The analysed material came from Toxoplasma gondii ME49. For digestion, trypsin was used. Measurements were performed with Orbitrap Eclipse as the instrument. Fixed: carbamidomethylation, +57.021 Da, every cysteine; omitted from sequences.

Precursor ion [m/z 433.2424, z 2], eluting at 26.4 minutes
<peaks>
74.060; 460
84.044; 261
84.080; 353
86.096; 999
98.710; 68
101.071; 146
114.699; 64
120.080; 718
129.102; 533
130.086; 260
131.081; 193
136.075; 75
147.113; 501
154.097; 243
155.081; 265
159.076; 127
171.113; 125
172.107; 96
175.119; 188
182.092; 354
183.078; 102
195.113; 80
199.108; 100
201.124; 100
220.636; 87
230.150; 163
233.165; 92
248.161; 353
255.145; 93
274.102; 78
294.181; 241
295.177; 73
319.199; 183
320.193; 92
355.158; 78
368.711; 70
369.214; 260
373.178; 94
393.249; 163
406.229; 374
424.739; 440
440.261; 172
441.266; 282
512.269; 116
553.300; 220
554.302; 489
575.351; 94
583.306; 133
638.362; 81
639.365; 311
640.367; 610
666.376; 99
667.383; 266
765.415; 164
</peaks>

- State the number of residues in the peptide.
  The peptide is 8 residues long.

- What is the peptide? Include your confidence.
  QALFSATK (near certain)

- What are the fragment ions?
  m/z 74.060: immonium T
m/z 84.044: immonium Q-NH3
m/z 84.080: immonium K-NH3
m/z 86.096: immonium L/I
m/z 101.071: a1
m/z 120.080: immonium F
m/z 129.102: y1-H2O
m/z 130.086: y1-NH3
m/z 147.113: y1
m/z 172.107: a2
m/z 182.092: b2-H2O
m/z 183.078: b2-NH3
m/z 230.150: y2-H2O
m/z 248.161: y2
m/z 295.177: b3-H2O
m/z 319.199: y3
m/z 369.214: y7++
m/z 406.229: y4
m/z 553.300: y5
m/z 666.376: y6

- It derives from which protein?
  Uncharacterized protein (TGME49_235340, S8EWI7), residues 156 to 163.

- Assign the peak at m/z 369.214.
  For m/z 369.214, the assignment is y7++: the last 7 residues (ALFSATK), charge 2+.